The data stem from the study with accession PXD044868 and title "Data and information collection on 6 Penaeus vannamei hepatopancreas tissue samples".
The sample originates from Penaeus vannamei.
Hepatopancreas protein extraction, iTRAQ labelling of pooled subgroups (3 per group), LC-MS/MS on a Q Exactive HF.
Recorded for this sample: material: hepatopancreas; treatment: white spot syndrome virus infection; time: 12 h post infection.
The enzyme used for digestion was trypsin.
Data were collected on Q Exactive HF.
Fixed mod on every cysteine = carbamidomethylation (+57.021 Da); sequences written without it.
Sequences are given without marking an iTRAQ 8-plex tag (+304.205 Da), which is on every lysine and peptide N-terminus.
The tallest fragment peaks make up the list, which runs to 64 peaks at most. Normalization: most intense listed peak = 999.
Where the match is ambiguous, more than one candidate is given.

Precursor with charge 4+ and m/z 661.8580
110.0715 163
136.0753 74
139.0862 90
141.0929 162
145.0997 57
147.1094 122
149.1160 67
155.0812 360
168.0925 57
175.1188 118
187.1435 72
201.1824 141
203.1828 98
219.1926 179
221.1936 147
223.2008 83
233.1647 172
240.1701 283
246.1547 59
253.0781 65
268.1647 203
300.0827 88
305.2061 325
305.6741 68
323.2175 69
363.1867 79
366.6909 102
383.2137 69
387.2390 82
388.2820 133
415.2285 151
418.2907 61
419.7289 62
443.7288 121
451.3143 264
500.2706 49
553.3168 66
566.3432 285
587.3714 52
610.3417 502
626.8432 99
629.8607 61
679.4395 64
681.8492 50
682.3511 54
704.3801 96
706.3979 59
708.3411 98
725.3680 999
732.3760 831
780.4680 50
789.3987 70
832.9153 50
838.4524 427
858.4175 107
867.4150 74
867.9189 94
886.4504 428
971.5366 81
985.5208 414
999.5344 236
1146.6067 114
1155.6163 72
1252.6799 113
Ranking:
* SVTNFVSAHDTNSSLTIDK, 0.99
PTMs: only the fixed ones; Elemental formula: C100[13C]14H186N30[15N]2O39; Calculated mass: 2643.3965 Da; Cleavages seen: 9 of 18; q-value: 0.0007; Source protein: Putative hemocyte protein-glutamine gamma-glutamyltransferase (C7M84_020447, A0A3R7PCW4); Protein's organism: Penaeus vannamei; Precursor neutral mass: 2643.403 Da
Identified fragments: 451.3143 y1; 566.3432 y2; 679.4395 y3; 780.4680 y4; 706.3979 b4; 681.8492 b10++; 732.3760 b11++; 789.3987 b12++; 832.9153 b13++; 867.4150 b14-H2O++; 867.9189 b14-NH3++; 110.0715 imm. H; 682.3511 b10++ 13C